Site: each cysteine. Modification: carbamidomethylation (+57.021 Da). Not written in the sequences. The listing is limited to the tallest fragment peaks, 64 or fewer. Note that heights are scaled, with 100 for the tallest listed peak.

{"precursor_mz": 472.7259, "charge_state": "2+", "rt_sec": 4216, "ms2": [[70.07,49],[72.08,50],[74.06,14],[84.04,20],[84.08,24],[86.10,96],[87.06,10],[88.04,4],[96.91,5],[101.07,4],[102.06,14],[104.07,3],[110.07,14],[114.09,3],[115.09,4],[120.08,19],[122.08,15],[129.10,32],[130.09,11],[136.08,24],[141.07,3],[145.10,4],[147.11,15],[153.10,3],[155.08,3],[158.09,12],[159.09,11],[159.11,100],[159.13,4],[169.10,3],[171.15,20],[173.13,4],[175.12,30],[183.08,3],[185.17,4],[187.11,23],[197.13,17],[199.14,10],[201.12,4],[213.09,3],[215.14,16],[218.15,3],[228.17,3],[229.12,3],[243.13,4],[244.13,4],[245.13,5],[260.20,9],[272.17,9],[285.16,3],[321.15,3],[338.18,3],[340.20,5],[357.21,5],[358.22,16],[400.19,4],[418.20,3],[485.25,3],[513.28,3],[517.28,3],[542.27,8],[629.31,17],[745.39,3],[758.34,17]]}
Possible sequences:
1. SVESGFYR | very high, 99%
Molecular formula: C42H61N11O14; Error: -2.9 ppm; Intensity explained: 41%; Cleavages seen: 6 of 7; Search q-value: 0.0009; Order taken from the database: S1-V2
Peak labels: 72.08 V immonium, 84.04 E-H2O immonium, 102.06 E immonium, 120.08 F immonium, 136.08 Y immonium, 158.09 y1-NH3, 159.11 a2, 169.10 b2-H2O, 175.12 y1, 187.11 b2, 321.15 y2-NH3, 338.18 y2, 485.25 y3, 542.27 y4, 629.31 y5, 758.34 y6

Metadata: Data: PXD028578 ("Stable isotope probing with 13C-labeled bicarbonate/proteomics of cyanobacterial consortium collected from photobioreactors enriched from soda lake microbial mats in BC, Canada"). Derived from Phormidium sp. OSCR. Experimental condition: material: cell pellet; treatment: 13C-bicarbonate (2% 13C); setting: stirred photobioreactor, 16:8 h light:dark. The proteins were cleaved with trypsin. Data were collected with HCD fragmentation on Q Exactive.